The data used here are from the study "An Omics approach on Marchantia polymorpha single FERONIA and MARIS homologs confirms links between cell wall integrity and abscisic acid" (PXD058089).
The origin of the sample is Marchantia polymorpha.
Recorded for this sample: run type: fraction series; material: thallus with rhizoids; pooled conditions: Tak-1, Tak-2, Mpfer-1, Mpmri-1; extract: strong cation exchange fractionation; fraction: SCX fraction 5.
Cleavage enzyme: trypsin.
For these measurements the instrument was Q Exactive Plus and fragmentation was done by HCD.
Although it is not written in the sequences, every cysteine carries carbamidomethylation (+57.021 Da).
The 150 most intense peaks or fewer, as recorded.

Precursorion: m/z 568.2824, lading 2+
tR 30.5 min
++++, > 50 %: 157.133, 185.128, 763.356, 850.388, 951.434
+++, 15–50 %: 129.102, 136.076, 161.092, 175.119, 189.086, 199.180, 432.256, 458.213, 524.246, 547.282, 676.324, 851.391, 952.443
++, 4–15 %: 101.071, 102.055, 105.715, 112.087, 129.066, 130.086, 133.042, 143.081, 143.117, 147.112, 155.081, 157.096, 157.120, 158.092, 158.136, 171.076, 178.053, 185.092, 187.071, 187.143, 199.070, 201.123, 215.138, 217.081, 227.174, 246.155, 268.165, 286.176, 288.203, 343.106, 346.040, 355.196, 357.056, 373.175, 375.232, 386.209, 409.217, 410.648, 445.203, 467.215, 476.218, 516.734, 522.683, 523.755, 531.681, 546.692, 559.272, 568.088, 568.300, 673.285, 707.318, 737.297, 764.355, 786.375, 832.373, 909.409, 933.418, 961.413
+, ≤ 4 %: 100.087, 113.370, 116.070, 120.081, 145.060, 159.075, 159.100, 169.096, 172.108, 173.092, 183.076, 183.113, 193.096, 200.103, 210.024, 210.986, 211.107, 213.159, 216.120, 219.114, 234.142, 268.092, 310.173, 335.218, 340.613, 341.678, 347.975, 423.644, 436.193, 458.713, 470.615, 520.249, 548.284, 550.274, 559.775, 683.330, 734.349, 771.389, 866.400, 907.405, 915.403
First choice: ALTSSEDGSLR (firm, 99%)
Modifications: none; Precursor mass error: -1.3 ppm; Bonds covered: 9 of 10; Measured neutral mass: 1134.550 Da; Stretches of unproven order: A1-L2
Explained peaks: 175.12 y1+, 288.20 y2+, 375.23 y3+, 432.26 y4+, 547.28 y5+, 676.32 y6+, 763.36 y7+, 850.39 y8+, 951.43 y9+, 476.22 y9++, 185.13 b2+, 286.18 b3+, 158.09 y1-NH3+, 373.18 y7-H2O++, 832.37 y8-H2O+, 933.42 y9-H2O+, 467.22 y9-H2O++, 523.76 y10-H2O++, 524.25 y10-NH3++, 268.17 b3-H2O+, 355.20 b4-H2O+, 157.13 a2+, 559.27 p-H2O++, 145.06 int(GS), 161.09 int(TS-CO), 171.08 int(TS-H2O), 183.11 int(SL-H2O), 187.14 int(LT-CO), 189.09 int(TS), 199.07 int(SE-H2O), 201.12 int(SL), 215.14 int(LT), 217.08 int(SE), 102.06 immonium E, 112.09 immonium R-NH3, 158.14 a2+ M+1, 548.28 y5+ M+1, 559.78 p-H2O++ M+1, 764.36 y7+ M+1, 851.39 y8+ M+1, 952.44 y9+ M+1